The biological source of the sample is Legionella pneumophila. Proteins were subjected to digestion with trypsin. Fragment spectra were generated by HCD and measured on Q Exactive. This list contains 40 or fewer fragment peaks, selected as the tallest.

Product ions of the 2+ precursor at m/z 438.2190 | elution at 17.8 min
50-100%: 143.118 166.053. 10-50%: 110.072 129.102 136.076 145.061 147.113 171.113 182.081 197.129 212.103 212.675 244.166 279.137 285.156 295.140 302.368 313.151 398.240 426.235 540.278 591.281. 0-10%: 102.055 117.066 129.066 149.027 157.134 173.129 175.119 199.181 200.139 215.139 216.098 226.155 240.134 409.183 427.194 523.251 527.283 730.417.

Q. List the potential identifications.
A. AVNPTNIM[+15.9949], 98%

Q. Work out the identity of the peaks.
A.
  102.055 y1-CH4SO+
  143.118 a2+
  166.053 y1+
  171.113 b2+
  212.103 int NP
  215.139 y2-CH4SO+
  216.098 int TN
  279.137 y2+
  285.156 b3+
  295.140 int NPT-H2O
  313.151 int NPT
  426.235 int PTNI
  427.194 int NPTN
  527.283 y5-CH4SO+
  591.281 y5+